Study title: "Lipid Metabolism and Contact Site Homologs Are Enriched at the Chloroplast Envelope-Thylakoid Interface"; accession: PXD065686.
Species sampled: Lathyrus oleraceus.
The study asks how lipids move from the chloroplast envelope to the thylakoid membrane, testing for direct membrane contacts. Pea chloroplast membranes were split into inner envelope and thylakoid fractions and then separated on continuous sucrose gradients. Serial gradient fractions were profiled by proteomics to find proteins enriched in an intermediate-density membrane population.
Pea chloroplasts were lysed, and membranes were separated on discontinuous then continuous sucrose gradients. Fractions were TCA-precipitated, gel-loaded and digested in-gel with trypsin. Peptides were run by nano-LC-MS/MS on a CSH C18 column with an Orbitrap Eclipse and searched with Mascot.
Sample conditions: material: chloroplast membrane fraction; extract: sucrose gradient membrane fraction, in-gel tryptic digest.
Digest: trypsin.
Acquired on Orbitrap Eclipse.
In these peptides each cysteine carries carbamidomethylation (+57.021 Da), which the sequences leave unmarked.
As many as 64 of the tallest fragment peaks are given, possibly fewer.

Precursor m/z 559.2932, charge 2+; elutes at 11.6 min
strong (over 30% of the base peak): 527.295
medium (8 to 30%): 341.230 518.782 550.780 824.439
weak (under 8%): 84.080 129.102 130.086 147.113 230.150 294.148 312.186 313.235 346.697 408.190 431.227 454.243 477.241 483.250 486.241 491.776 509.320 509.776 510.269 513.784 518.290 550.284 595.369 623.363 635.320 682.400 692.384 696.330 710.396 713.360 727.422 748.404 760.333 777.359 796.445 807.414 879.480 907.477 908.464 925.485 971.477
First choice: RAIPANSNM[Oxidation]K
Chance of being right: 99%
Modified residues: oxidation on M9 | Elemental formula: C45H80N16O15S | Calculated monoisotopic mass: 1116.5710 Da | Precursor error: +0.8 ppm | Explained intensity: 80% | Organism: Pisum sativum | Neutral mass: 1116.572 Da | Stretches of unproven order: R1-I3, P4-A5
Interpreted peaks:
* 84.080 = immonium K-NH3
* 129.102 = y1-H2O
* 130.086 = y1-NH3
* 147.113 = y1
* 230.150 = y2-CH4SO
* 294.148 = y2
* 312.186 = b6++
* 313.235 = a3
* 341.230 = b3
* 346.697 = b7-H2O++
* 408.190 = y3
* 431.227 = y4-CH4SO
* 486.241 = b9++
* 509.320 = b5
* 527.295 = parent-CH4SO++
* 550.284 = parent-H2O++
* 550.780 = parent-NH3++
* 595.369 = a6
* 623.363 = b6
* 682.400 = a7
* 692.384 = b7-H2O
* 710.396 = b7
* 713.360 = y7-CH4SO
* 760.333 = y7-NH3
* 777.359 = y7
* 796.445 = a8
* 807.414 = b8-NH3
* 824.439 = b8
* 907.477 = b9-CH4SO
* 971.477 = b9